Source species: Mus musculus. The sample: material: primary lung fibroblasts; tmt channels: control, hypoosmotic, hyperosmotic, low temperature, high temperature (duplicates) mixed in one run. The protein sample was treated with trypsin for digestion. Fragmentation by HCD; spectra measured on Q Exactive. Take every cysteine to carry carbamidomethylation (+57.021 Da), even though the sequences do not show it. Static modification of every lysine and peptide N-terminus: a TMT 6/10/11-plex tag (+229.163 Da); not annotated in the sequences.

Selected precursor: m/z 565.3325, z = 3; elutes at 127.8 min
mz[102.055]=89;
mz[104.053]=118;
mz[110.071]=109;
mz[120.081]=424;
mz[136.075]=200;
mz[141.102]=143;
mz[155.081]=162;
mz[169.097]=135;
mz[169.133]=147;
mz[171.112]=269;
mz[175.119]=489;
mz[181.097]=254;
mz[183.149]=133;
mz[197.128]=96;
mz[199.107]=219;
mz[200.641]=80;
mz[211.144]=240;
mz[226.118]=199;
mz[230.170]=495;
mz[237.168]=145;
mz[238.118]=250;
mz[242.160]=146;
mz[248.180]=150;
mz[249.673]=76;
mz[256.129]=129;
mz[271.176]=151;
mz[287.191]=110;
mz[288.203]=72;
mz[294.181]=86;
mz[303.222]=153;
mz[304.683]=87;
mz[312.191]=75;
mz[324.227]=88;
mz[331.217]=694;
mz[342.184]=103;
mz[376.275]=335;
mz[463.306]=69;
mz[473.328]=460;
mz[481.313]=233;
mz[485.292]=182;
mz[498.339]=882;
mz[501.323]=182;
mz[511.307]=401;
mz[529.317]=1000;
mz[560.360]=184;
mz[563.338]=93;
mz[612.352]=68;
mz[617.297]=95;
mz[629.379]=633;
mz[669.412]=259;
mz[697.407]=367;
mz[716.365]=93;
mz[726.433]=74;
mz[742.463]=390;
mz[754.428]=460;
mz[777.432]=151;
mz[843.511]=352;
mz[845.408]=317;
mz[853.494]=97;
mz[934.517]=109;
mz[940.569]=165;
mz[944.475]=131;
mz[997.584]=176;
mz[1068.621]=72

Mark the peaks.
{"175.119": "y1 +R", "288.203": "y2 +I", "498.339": "y4 +PL", "249.673": "y4^2", "629.379": "y5 +M", "742.463": "y6 +I", "843.511": "y7 +T", "940.569": "y8 +P", "997.584": "y9 +G", "1068.621": "y10 +A", "331.217": "b1 +T", "529.317": "b3 +PT", "697.407": "b5 +PA", "754.428": "b6 +G", "271.176": "y2-NH3", "481.313": "y4-NH3", "612.352": "y5-NH3", "511.307": "b3-H2O", "934.517": "b8-H2O", "303.222": "a1", "501.323": "a3", "669.412": "a5", "726.433": "a6", "141.102": "int(PA-CO)", "155.081": "int(GP)", "169.097": "int(PA)", "171.112": "int(PT-CO)", "181.097": "int(PT-H2O)", "183.149": "int(PL-CO)", "199.107": "int(PT)", "211.144": "int(PL)", "226.118": "int(PAG)", "238.118": "int(GPT-H2O)", "256.129": "int(GPT)", "294.181": "int(PTI-H2O)", "312.191": "int(PTI)", "324.227": "int(PLI)", "342.184": "int(IMP)", "104.053": "imm. M", "230.170": "tag ion"}

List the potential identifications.
TPTPAGPTIMPLIR
Estimated probability: 99%

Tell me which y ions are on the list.
y1, y2, y4, y5, y6, y7, y8, y9 and y10.